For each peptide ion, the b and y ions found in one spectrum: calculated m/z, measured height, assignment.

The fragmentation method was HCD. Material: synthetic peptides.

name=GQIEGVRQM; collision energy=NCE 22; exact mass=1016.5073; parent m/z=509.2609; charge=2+
[150.058,30] (y1+)
[186.087,899] (b2+)
[278.117,30] (y2+)
[299.171,280] (b3+)
[416.721,270] (y7++)
[428.214,140] (b4+)
[434.218,250] (y3+)
[434.735,40] (b8++)
[480.750,30] (y8++)
[485.235,30] (b5+)
[533.286,80] (y4+)
[584.304,80] (b6+)
[590.308,679] (y5+)
[719.350,999] (y6+)
[740.405,90] (b7+)
[832.435,859] (y7+)
[868.464,50] (b8+)

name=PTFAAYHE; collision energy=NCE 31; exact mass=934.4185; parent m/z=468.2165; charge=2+
[148.060,130] (y1+)
[199.108,549] (b2+)
[285.119,999] (y2+)
[346.176,60] (b3+)
[417.213,70] (b4+)
[448.183,200] (y3+)
[488.250,70] (b5+)
[519.220,140] (y4+)
[590.257,240] (y5+)
[651.314,40] (b6+)
[737.325,250] (y6+)
[838.373,110] (y7+)

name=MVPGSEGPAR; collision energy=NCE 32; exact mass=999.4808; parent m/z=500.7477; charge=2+
[175.119,20] (y1+)
[231.116,70] (b2+)
[343.209,20] (y3+)
[385.693,999] (y8++)
[400.230,110] (y4+)
[529.273,30] (y5+)
[616.305,110] (y6+)
[673.326,240] (y7+)
[770.379,470] (y8+)

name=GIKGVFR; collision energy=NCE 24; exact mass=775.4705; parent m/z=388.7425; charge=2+
[171.113,100] (b2+)
[175.119,50] (y1+)
[303.690,999] (y5++)
[322.187,50] (y2+)
[356.229,20] (b4+)
[360.232,50] (y6++)
[421.256,60] (y3+)
[455.298,10] (b5+)
[478.277,949] (y4+)
[606.372,529] (y5+)

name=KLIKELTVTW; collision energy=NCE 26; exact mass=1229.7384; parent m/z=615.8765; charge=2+
[205.097,519] (y1+)
[242.186,50] (b2+)
[306.145,999] (y2+)
[355.270,130] (b3+)
[405.213,30] (y3+)
[413.773,20] (b7++)
[463.308,50] (b8++)
[483.365,50] (b4+)
[506.261,30] (y4+)
[513.832,320] (b9++)
[612.408,40] (b5+)
[619.345,10] (y5+)
[725.492,110] (b6+)
[748.388,10] (y6+)
[826.540,150] (b7+)
[876.483,60] (y7+)
[925.608,859] (b8+)
[989.567,150] (y8+)
[1026.656,509] (b9+)
[1102.651,110] (y9+)

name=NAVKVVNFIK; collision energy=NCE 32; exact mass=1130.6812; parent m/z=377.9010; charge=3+
[147.113,999] (y1+)
[186.087,150] (b2+)
[204.136,140] (y3++)
[260.197,549] (y2+)
[261.158,110] (y4++)
[285.156,100] (b3+)
[407.265,440] (y3+)
[413.251,50] (b4+)
[424.274,280] (y7++)
[521.308,539] (y4+)
[620.377,340] (y5+)
[719.445,569] (y6+)
[847.540,120] (y7+)

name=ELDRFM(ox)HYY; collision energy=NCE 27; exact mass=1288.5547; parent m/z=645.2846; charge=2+
[182.081,80] (y1+)
[243.134,30] (b2+)
[345.145,569] (y2+)
[404.687,20] (b6++)
[466.708,70] (y6++)
[473.216,999] (b7++)
[482.203,160] (y3+)
[514.262,40] (b4+)
[524.221,20] (y7++)
[554.748,779] (b8++)
[580.763,70] (y8++)
[629.239,20] (y4+)
[661.330,70] (b5+)
[776.307,20] (y5+)
[808.366,430] (b6+)
[945.425,889] (b7+)
[1047.435,70] (y7+)
[1108.488,30] (b8+)

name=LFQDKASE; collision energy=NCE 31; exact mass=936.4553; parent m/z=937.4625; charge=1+
[261.160,350] (b2+)
[389.218,380] (b3+)
[434.225,350] (y4+)
[504.245,350] (b4+)
[549.251,410] (y5+)
[632.340,180] (b5+)
[677.310,230] (y6+)
[703.377,999] (b6+)
[824.378,150] (y7+)

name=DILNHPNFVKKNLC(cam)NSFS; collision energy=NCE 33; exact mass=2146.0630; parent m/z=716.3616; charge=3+
[106.050,291] (y1+)
[229.118,999] (b2+)
[253.118,541] (y2+)
[342.202,208] (b3+)
[456.245,125] (b4+)
[476.238,42] (b8++)
[593.304,500] (b5+)
[653.867,42] (b11++)
[672.342,166] (y11++)
[767.430,83] (b13++)
[777.890,208] (y13++)
[804.400,166] (b7+)
[846.420,125] (y14++)
[847.446,125] (b14++)
[903.441,125] (y15++)
[904.467,166] (b15++)
[947.983,333] (b16++)
[951.468,333] (b8+)
[959.983,125] (y16++)
[969.446,42] (y8+)
[1050.537,208] (b9+)
[1097.541,83] (y9+)
[1178.632,42] (b10+)

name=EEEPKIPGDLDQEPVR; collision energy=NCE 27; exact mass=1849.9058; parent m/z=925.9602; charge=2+
[175.119,24] (y1+)
[259.092,24] (b2+)
[371.240,48] (y3+)
[388.135,12] (b3+)
[563.280,24] (y10++)
[613.283,60] (b5+)
[619.822,12] (y11++)
[628.341,108] (y5+)
[726.367,325] (b6+)
[732.396,229] (y13++)
[796.918,24] (y14++)
[856.452,84] (y7+)
[861.439,12] (y15++)
[995.468,24] (b9+)
[1028.501,24] (y9+)
[1125.553,999] (y10+)
[1223.579,24] (b11+)
[1238.638,96] (y11+)
[1366.733,12] (y12+)
[1463.785,24] (y13+)

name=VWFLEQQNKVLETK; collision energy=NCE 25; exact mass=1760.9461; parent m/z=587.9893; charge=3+
[147.113,10] (y1+)
[248.160,70] (y2+)
[286.155,290] (b2+)
[377.203,10] (y3+)
[433.223,30] (b3+)
[490.287,20] (y4+)
[544.309,20] (y9++)
[608.830,90] (y10++)
[665.372,180] (y11++)
[738.906,999] (y12++)
[831.946,140] (y13++)

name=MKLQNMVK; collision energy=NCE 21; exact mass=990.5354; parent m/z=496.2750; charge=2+
[147.113,150] (y1+)
[246.181,40] (y2+)
[260.143,290] (b2+)
[373.227,80] (b3+)
[373.688,20] (b6++)
[377.222,20] (y3+)
[430.755,240] (y7++)
[491.265,80] (y4+)
[501.285,20] (b4+)
[615.328,10] (b5+)
[619.323,200] (y5+)
[732.407,999] (y6+)
[746.369,50] (b6+)
[845.437,160] (b7+)
[860.502,140] (y7+)